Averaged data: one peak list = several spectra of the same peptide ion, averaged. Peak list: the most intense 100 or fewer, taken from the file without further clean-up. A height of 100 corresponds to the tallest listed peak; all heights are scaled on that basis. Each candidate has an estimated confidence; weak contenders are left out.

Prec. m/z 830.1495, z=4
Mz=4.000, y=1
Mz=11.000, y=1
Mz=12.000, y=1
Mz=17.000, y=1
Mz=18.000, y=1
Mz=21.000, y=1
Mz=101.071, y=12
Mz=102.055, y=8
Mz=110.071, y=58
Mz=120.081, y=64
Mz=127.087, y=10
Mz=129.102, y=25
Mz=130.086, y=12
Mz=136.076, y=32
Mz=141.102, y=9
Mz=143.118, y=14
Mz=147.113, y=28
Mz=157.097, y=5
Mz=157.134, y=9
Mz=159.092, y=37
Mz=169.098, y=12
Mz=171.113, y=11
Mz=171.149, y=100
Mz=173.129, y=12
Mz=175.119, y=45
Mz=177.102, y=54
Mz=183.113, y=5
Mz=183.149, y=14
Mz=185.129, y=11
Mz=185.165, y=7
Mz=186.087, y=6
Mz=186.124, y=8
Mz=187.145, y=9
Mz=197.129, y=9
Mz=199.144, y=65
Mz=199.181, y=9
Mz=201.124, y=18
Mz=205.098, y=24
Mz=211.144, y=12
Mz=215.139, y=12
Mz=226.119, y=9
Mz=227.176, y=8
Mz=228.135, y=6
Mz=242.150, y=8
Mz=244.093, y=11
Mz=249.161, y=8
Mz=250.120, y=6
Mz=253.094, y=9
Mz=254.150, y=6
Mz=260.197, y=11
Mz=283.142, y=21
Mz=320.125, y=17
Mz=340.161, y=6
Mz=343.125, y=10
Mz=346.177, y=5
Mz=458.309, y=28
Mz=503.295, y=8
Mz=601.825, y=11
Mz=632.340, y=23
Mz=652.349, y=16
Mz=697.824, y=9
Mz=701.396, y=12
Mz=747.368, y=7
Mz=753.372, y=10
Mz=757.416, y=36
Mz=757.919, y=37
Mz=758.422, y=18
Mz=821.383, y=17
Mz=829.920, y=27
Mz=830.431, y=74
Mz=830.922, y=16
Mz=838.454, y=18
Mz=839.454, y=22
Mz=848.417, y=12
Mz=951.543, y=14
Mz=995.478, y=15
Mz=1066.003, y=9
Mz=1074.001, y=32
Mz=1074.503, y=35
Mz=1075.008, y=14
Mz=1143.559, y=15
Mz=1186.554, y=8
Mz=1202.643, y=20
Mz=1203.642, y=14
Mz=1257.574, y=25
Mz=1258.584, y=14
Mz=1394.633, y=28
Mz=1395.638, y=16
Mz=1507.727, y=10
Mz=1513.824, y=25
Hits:
1. VVVGPANYFSHPGSFNHLHDFFTDEQLSR, probable, 90%
Modified residues: none | Molecular formula: C152H213N41O44 | Intensity explained: 42% | Bond coverage: 11 of 28 | From protein: Hydroxycarboxylate dehydrogenase A (hcxA, P45579) | Taxon: Escherichia coli | Order not fixed by the main ion series: V3-H11, P12-H17, D20-F21, Q26-S28
Fragment assignments: [(175.12, "y1"), (503.30, "y4"), (632.34, "y5"), (747.37, "y6"), (848.42, "y7"), (995.48, "y8"), (1257.57, "y10"), (1394.63, "y11"), (697.82, "y11²⁺"), (1507.73, "y12"), (1074.00, "y18²⁺"), (199.14, "b2"), (171.15, "a2"), (226.12, "int(GPA)"), (254.15, "int(VGP)"), (283.14, "int(PAN)"), (340.16, "int(GPAN)"), (101.07, "immonium Q"), (102.06, "immonium E"), (110.07, "immonium H"), (120.08, "immonium F"), (136.08, "immonium Y"), (1074.50, "y18²⁺ iso1"), (1075.01, "y18²⁺ iso2"), (1258.58, "y10 iso1"), (1395.64, "y11 iso1")]

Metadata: Source organism: Escherichia coli. Which fragmentation method? HCD.